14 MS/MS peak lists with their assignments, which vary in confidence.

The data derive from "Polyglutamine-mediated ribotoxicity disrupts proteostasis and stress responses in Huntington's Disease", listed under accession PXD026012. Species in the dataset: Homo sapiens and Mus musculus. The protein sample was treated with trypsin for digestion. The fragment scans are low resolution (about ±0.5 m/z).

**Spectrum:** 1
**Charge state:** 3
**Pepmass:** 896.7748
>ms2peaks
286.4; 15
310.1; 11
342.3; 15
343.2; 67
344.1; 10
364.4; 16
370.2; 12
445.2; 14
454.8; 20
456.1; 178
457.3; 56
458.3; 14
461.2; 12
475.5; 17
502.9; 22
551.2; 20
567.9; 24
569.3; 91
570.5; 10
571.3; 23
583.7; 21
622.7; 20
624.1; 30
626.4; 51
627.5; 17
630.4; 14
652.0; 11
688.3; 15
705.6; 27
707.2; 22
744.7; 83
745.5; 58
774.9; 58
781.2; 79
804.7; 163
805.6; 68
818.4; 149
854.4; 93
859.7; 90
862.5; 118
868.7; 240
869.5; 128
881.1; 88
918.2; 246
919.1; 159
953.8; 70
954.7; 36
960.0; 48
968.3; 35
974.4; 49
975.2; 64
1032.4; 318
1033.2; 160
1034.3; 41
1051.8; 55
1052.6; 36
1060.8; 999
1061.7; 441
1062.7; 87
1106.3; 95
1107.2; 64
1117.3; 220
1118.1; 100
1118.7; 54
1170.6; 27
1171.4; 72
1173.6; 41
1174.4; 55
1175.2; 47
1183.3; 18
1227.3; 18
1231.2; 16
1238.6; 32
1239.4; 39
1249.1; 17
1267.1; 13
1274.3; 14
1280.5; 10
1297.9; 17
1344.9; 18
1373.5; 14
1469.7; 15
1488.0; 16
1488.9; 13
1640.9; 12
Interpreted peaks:
343.2,b3
456.1,b4
457.3,b4 isotope
502.9,y8++
569.3,b5
570.5,b5 isotope
624.1,y10++
626.4,b6
627.5,b6 isotope
804.7,y13++
854.4,b8
859.7,y14-H2O++ or y14-NH3++
868.7,y14++
918.2,y15++
974.4,y16++
1032.4,y17++
1060.8,y18++
1117.3,y19++
1173.6,y20++
Proposed peptide: [+43.0058]-AVELLGDIVQNC[+57.0215]SLEDSQIEKER
Conf.: high
Next best: none

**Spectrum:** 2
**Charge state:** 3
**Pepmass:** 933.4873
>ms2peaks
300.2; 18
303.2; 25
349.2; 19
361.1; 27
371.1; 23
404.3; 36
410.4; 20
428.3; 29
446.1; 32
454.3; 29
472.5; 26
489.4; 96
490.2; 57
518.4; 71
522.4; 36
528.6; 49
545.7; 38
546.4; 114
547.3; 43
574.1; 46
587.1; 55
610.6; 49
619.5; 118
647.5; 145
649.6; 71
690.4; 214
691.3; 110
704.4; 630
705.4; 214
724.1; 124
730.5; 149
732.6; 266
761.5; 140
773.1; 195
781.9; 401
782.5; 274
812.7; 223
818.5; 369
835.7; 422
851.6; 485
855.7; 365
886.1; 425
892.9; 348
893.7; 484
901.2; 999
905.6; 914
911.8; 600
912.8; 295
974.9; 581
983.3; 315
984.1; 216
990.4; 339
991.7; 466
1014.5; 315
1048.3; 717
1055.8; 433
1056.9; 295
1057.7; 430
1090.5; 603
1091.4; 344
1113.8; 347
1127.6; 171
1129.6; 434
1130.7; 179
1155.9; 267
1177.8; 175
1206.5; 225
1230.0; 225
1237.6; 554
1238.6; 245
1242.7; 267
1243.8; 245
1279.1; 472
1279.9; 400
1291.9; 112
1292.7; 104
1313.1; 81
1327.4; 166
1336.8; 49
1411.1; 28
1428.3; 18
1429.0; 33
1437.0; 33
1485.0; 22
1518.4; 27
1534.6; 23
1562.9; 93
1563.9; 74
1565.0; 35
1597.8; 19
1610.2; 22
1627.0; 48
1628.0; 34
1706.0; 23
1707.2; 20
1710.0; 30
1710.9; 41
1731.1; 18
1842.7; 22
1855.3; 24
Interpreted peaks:
303.2,y2
454.3,b13-H3PO4+++
489.4,y4
522.4,b5-H3PO4
546.4,y5
547.3,y5 isotope
619.5,b6-H3PO4
647.5,y6
704.4,y7
705.4,y7 isotope
732.6,b7-H3PO4
835.7,b15++
851.6,y8
892.9,b16++
901.2,precursor-H3PO4+++
974.9,b17++
1014.5,y9
1048.3,b18++
1090.5,y20++
1127.6,b20++
1129.6,y10
1130.7,y10 isotope
1155.9,b21++
1230.0,y23-H3PO4++ or y22++
1242.7,y11
1243.8,y11 isotope
1279.1,y23++
1313.1,b24++
1429.0,y13
1627.0,y15
1628.0,y15 isotope
1710.0,y16-H2O
1710.9,y16-NH3
Proposed peptide: NKPLS[+79.9663]PIKLTPTSVLDYFGTGSVQR
Conf.: low
Next best: NKPLSPIKLT[+79.9663]PTSVLDYFGTGSVQR [low]

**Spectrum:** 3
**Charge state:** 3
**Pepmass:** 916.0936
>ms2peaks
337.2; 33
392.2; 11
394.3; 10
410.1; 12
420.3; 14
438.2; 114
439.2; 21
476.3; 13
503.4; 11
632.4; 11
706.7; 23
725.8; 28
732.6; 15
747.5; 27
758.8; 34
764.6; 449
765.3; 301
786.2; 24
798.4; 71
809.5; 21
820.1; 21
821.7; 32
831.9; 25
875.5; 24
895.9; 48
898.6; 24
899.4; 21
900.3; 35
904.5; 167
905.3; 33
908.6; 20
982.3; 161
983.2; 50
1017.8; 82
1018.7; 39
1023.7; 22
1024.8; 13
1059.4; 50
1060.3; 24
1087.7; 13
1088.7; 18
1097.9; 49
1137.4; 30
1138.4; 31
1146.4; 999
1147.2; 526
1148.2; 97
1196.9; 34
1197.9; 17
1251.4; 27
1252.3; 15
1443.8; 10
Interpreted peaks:
337.2,b4-H2O
438.2,b5-H2O or y8++
747.5,y7
764.6,y20+++
809.5,y14++
831.9,y22+++
875.5,y8
982.3,y17++
1017.8,y18++
1059.4,y10
1060.3,y10 isotope
1146.4,y20++
Proposed peptide: VN[-17.0265]GTTPC[+57.0215]AFPTHYEEALKDEEKAGV
Conf.: moderate
Next best: none

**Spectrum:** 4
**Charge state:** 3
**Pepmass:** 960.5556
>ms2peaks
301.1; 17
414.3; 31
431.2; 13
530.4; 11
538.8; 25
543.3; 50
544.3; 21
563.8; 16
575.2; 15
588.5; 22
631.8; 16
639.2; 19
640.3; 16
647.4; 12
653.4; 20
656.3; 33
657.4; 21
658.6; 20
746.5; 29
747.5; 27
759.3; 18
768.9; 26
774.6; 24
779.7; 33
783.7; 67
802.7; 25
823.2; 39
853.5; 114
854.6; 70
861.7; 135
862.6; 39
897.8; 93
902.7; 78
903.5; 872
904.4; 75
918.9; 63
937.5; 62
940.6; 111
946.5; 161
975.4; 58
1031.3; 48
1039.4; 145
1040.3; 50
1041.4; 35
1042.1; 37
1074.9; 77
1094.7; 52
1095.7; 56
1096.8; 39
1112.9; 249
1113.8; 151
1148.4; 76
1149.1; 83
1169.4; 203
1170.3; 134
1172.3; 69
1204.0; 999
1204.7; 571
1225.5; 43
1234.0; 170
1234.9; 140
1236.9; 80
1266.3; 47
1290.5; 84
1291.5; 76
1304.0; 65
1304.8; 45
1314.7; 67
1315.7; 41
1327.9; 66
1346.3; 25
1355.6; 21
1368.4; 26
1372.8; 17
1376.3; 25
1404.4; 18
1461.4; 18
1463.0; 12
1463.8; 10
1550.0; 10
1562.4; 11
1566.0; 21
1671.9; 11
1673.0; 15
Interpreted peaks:
301.1,b2
543.3,b4
544.3,b4 isotope
656.3,b5
783.7,y14++
853.5,y8
854.6,y8 isotope
861.7,y15++
903.5,y23+++
975.4,y17++
1039.4,y18++
1095.7,y10
1096.8,y10 isotope
1112.9,y19++
1169.4,y20++
1234.0,y21++
1290.5,y22++
1314.7,b10
1315.7,b10 isotope
1355.6,y12
1566.0,y14
1671.9,b13
Proposed peptide: [+43.0058]-EQLELFQNIRPLFINKPLIVVANK
Conf.: high
Next best: none

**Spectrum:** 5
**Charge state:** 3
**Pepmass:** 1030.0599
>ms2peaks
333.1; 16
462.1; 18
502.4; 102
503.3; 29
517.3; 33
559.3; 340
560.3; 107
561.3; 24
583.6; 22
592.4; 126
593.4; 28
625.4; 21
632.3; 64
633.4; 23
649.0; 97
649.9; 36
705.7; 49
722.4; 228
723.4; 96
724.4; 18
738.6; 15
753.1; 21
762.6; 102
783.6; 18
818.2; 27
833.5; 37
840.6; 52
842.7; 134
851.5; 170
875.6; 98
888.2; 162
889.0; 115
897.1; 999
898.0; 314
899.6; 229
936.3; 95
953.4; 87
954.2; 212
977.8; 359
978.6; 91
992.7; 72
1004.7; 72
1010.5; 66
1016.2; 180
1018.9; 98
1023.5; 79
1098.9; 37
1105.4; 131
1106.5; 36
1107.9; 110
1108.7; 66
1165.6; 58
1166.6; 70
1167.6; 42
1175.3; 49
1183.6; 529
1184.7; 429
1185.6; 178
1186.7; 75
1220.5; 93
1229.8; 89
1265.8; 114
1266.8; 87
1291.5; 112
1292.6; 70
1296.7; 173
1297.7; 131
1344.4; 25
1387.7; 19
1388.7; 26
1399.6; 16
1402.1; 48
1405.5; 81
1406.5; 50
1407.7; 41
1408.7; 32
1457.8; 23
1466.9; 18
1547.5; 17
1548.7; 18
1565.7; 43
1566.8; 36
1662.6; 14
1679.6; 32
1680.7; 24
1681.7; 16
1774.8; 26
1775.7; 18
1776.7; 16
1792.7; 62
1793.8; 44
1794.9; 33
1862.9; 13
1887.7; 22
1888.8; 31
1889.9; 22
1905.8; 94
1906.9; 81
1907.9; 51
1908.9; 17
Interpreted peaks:
502.4,y4
503.3,y4 isotope
517.3,b4
559.3,y5
560.3,y5 isotope
592.4,y10++
632.3,b5
633.4,b5 isotope
649.0,y11++
722.4,y6
723.4,y6 isotope
762.6,y13++
840.6,b15++
842.7,y14++
851.5,y7
897.1,b16++
899.6,y15++
953.4,b17++
992.7,y17++
1023.5,y9
1105.4,b10
1106.5,b10 isotope
1107.9,y19++
1165.6,y10-H2O
1183.6,y10
1184.7,y10 isotope
1220.5,b11
1265.8,b22++
1291.5,b12
1292.6,b12 isotope
1296.7,y11
1297.7,y11 isotope
1344.4,y24++
1405.5,b13
1406.5,b13 isotope
1457.8,b26++
1679.6,b15
1680.7,b15 isotope
1792.7,b16
1793.8,b16 isotope
1887.7,b17-H2O
1888.8,b17-NH3
1889.9,b17-NH3 isotope
1905.8,b17
1906.9,b17 isotope
Proposed peptide: DK[+43.0058]DDDGGEDDDANC[+57.0215]NLIC[+57.0215]GDEYGPETR
Conf.: moderate
Next best: [+43.0058]-DKDDDGGEDDDANC[+57.0215]NLIC[+57.0215]GDEYGPETR [very low]

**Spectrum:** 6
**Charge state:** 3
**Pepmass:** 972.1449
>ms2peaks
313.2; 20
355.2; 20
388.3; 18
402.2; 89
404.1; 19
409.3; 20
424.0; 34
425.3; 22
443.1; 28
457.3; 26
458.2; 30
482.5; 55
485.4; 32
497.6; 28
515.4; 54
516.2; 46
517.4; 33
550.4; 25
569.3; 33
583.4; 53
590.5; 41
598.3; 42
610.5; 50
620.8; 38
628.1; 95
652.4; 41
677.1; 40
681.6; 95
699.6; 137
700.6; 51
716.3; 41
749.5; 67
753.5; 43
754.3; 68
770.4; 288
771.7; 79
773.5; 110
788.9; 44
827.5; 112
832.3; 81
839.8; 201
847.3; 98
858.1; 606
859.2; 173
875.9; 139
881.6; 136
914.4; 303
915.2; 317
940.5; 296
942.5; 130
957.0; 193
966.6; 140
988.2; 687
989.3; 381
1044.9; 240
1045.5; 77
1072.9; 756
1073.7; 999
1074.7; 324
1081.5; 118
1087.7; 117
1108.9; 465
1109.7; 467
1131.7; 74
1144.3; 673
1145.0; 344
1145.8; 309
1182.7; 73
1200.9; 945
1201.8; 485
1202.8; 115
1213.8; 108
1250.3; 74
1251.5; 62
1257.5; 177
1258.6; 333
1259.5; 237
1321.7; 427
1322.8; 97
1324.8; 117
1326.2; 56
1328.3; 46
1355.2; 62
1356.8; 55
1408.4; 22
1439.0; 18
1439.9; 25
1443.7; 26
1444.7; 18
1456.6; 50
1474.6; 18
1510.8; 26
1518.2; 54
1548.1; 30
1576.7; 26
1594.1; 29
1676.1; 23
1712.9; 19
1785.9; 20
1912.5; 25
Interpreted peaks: no assignments
Proposed peptide: none found

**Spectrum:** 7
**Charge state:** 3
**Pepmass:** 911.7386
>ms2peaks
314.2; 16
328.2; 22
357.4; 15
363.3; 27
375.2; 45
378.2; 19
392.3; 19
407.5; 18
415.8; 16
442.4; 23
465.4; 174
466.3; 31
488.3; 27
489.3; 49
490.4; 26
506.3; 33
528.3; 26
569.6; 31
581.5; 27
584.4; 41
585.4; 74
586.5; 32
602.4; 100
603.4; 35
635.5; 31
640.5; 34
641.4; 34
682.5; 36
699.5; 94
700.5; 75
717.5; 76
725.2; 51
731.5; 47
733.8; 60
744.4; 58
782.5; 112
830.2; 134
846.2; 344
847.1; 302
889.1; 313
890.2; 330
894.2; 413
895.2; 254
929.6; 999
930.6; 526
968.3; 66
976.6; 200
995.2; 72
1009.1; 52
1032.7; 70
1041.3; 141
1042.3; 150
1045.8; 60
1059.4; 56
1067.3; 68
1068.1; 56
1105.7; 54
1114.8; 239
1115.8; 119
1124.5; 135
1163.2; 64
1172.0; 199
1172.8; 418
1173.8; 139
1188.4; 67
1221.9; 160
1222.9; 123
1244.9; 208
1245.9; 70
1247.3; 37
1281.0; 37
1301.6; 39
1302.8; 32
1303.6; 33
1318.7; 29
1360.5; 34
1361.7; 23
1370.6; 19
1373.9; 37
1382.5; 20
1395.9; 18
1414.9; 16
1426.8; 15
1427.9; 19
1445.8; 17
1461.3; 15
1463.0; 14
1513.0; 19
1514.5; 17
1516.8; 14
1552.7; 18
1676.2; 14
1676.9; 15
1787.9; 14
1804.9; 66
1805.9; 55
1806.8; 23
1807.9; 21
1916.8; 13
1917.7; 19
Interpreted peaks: no assignments
Proposed peptide: unknown

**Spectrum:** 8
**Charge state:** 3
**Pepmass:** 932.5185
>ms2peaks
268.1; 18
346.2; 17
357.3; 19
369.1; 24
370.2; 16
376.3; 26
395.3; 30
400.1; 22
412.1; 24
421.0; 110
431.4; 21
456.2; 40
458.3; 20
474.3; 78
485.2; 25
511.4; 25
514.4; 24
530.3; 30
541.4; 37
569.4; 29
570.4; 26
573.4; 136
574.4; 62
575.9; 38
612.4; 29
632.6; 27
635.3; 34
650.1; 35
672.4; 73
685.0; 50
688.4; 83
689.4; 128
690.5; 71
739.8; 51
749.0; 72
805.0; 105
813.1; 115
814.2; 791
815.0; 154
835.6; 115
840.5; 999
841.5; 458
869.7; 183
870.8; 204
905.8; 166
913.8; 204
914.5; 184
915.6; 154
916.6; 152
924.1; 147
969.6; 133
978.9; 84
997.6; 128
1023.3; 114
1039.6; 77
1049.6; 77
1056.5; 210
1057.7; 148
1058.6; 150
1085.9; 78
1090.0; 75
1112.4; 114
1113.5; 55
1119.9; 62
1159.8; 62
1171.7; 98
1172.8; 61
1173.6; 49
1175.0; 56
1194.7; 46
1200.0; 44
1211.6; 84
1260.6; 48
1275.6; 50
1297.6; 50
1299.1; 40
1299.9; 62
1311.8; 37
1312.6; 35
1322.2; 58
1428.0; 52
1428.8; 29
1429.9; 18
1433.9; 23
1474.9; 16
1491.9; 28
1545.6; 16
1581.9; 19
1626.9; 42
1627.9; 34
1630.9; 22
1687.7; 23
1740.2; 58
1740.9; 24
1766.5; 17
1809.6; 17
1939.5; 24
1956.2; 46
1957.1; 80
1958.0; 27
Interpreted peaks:
346.2,y2
376.3,b3
421.0,y7++
474.3,y3
573.4,y4
574.4,y4 isotope
672.4,y5
685.0,y12++
689.4,b6
690.5,b6 isotope
749.0,y13++
805.0,b14-H2O++
813.1,y14++
814.2,b14++
840.5,y7
841.5,y7 isotope
869.7,y15++
870.8,b15++
969.6,y8
978.9,b17++
997.6,y17++
1039.6,y9-NH3
1056.5,y9
1057.7,y9 isotope
1058.6,b9
1112.4,b20++
1171.7,b10
1172.8,b10 isotope
1626.9,b14
1627.9,b14 isotope
1956.2,b17
Proposed peptide: IYVAELIQQLQQQALSEPAVVQK[+43.0058]R
Conf.: high
Next best: none

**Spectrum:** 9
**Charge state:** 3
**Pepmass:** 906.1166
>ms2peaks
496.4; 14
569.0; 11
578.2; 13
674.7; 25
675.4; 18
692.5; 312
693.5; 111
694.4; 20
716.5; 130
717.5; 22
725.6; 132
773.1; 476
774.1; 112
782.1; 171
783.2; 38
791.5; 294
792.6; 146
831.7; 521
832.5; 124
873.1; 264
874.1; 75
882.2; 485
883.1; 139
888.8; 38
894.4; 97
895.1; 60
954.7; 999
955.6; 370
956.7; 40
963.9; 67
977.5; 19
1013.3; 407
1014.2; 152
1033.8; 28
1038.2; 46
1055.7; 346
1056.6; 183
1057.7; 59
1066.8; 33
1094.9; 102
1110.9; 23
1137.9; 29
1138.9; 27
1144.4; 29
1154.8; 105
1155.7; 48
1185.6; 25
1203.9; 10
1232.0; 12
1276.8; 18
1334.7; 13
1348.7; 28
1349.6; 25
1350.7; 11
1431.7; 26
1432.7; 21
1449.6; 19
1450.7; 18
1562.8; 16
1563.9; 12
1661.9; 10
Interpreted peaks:
496.4,y4
692.5,y6
693.5,y6 isotope
716.5,b12-H2O++
725.6,b12++
773.1,b13-H2O++
782.1,b13++
791.5,y7
792.6,y7 isotope
831.7,b14++
873.1,b15-H2O++
882.2,b15++
954.7,y8
955.6,y8 isotope
1013.3,b17++
1055.7,y9
1056.6,y9 isotope
1154.8,y10
1155.7,y10 isotope
1185.6,b10
1348.7,b11
1349.6,b11 isotope
1431.7,b12-H2O
1432.7,b12-H2O isotope
1562.8,b13
1563.9,b13 isotope
1661.9,b14
Proposed peptide: NEDEDSPNK[+43.0058]LYTLVTYVPVTTFK
Conf.: high
Next best: none

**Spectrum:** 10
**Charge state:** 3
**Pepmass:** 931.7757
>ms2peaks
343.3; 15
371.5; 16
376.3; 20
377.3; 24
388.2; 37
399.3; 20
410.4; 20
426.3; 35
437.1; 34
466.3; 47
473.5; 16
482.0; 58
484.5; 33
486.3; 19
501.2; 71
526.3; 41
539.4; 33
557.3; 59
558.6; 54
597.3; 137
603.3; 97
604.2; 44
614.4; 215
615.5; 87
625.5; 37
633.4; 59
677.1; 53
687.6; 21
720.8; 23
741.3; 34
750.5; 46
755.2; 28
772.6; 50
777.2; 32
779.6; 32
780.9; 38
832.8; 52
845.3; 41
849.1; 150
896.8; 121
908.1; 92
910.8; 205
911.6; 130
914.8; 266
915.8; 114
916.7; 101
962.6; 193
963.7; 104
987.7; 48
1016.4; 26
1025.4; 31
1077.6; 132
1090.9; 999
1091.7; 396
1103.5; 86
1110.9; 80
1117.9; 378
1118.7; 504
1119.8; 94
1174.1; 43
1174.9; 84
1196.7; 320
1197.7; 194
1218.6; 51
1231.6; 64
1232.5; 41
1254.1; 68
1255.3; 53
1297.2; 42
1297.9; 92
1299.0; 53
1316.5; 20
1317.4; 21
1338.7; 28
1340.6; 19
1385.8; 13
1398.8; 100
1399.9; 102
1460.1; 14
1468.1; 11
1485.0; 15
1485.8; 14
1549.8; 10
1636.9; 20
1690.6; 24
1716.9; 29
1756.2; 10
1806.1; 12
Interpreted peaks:
376.3,y4
388.2,b4
482.0,y10++
501.2,b5
539.4,y11++
603.3,y7
604.2,y7 isotope
614.4,b6
615.5,b6 isotope
677.1,y13++
750.5,y8
849.1,y16++
962.6,y10
963.7,y10 isotope
1077.6,y11
1090.9,y20++
1716.9,b15
Proposed peptide: [+57.0215]-ASGDLIPWTVSEQFQDPDFGGLSGGR
Conf.: very low
Next best: none

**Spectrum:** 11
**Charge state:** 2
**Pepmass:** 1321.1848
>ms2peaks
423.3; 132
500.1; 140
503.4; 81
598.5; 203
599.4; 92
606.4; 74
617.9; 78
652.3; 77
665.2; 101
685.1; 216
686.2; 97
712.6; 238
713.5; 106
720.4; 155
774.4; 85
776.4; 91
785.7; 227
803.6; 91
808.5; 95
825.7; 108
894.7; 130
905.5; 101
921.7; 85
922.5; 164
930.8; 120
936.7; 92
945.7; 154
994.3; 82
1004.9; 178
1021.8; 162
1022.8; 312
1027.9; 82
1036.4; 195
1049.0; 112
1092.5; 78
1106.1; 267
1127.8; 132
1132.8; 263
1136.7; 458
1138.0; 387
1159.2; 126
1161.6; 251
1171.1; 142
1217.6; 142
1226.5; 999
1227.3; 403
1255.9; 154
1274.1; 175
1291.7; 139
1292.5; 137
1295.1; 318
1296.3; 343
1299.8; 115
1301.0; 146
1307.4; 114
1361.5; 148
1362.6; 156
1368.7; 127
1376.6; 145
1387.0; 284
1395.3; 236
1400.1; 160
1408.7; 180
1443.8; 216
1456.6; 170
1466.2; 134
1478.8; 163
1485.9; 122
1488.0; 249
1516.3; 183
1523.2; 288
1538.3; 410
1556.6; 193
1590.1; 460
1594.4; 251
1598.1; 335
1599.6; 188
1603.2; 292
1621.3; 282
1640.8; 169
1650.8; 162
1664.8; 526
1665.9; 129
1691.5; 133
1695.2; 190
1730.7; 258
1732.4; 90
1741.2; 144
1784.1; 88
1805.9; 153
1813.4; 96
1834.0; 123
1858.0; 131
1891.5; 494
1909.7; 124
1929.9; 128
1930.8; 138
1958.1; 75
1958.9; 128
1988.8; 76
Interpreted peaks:
598.5,y5
599.4,y5 isotope
712.6,y6
713.5,y6 isotope
825.7,y7
894.7,b8-H2O
1021.8,y9
1092.5,y19++
1136.7,y10
1226.5,y22++
1255.9,b11
1299.8,y11
1387.0,y12
1488.0,b13-H2O
1858.0,y16
Proposed peptide: [+43.0058]-FGNPLLVQDVESYDPVLNPVLNR
Conf.: high
Next best: none

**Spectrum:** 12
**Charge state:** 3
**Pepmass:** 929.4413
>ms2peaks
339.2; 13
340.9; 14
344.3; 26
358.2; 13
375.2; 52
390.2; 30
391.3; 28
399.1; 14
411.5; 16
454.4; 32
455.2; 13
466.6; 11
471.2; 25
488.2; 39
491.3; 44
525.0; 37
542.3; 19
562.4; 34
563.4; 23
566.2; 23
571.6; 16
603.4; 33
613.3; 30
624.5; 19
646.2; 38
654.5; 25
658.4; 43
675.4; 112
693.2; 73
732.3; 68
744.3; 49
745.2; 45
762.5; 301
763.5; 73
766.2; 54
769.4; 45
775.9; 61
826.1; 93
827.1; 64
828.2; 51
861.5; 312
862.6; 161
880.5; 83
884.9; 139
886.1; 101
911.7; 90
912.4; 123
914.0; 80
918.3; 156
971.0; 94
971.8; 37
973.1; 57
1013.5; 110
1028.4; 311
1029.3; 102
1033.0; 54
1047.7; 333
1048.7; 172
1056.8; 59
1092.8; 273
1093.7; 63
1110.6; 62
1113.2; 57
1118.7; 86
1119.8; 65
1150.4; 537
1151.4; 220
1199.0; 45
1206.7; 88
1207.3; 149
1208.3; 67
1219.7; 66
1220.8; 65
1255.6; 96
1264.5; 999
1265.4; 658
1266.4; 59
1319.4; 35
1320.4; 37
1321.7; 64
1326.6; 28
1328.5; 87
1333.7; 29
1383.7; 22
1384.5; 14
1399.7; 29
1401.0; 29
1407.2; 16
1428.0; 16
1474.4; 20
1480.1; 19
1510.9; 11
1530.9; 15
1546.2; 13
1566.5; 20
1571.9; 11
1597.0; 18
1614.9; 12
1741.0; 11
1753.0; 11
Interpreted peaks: no assignments
Proposed peptide: not identified

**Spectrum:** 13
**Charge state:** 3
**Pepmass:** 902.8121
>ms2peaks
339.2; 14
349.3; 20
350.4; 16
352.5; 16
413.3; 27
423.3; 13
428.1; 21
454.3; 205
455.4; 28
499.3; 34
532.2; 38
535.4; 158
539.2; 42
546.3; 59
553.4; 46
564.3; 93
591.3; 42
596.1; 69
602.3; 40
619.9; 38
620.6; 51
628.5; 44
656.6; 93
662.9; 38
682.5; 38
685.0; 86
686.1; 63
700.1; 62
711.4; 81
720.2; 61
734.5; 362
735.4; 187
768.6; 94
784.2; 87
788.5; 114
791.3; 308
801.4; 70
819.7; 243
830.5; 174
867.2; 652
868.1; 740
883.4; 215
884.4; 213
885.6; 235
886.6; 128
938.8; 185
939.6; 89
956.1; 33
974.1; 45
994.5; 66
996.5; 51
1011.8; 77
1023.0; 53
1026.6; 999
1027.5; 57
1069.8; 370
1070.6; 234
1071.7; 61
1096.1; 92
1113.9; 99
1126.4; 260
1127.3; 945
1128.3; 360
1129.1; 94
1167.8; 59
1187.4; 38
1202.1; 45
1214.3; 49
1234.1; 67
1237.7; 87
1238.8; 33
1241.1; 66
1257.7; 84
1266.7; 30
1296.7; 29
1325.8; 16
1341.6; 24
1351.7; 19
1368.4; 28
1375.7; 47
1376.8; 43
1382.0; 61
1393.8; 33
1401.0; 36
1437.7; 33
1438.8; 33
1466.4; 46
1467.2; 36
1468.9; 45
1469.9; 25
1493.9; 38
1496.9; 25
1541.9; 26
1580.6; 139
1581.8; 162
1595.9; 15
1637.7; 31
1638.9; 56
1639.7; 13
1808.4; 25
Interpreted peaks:
339.2,y3-H2O
454.3,y4
455.4,y4 isotope
535.4,y10++ or y5-H2O
553.4,y5
564.3,y11++
620.6,y12++
685.0,b11++
720.2,b6
734.5,b12++
791.3,b13++
819.7,b14++
830.5,y7
868.1,b15++
883.4,y8-H2O
938.8,b17++
1069.8,y10
1070.6,y10 isotope
1126.4,y11
1127.3,b20++
1237.7,b10
1238.8,b10 isotope
1580.6,b13
1581.8,y15-NH3
1637.7,b14
Proposed peptide: [+43.0058]-TIPYSDKLFEMVLGPAAYNVPLPK
Conf.: very low
Next best: none

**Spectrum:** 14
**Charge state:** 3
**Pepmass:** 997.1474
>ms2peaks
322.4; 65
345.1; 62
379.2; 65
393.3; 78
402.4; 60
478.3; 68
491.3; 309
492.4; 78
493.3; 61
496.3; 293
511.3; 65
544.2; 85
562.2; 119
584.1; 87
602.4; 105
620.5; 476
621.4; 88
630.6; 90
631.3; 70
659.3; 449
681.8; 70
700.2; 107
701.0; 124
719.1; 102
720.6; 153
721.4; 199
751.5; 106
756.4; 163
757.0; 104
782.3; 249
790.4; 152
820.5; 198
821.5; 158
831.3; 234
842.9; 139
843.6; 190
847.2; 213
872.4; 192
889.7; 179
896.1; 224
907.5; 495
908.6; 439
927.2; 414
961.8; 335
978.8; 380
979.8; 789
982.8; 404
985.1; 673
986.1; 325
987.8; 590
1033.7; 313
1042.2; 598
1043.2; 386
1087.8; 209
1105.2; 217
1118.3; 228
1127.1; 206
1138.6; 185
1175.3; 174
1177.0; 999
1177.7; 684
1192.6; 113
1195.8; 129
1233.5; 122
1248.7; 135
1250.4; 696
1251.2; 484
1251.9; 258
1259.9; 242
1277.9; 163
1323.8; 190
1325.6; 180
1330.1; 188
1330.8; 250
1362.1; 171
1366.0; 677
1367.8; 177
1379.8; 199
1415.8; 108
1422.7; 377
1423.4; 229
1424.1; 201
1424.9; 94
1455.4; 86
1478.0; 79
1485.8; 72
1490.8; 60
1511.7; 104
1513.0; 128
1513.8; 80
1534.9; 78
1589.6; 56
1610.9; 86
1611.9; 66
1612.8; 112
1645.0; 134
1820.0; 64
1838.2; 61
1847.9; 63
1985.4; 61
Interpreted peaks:
478.3,b4-H2O
491.3,y4
492.4,y4 isotope
496.3,b4
602.4,y5-H2O
620.5,y5
621.4,y5 isotope
659.3,b5
756.4,b6 or b13++
820.5,y7
843.6,b7
907.5,y8
927.2,b16++
1042.2,b18++
1127.1,b20-H2O++
1250.4,b22++
1251.9,y11
1330.1,b23++
1366.0,b24++
1379.8,y12
1422.7,b25++ or b12-H2O
1511.7,b13
1610.9,b14
1611.9,b14 isotope
Proposed peptide: [+57.0215]-HSTIYPSPEELEAVQNMVSTVEC[+57.0215]ALK
Conf.: moderate
Next best: none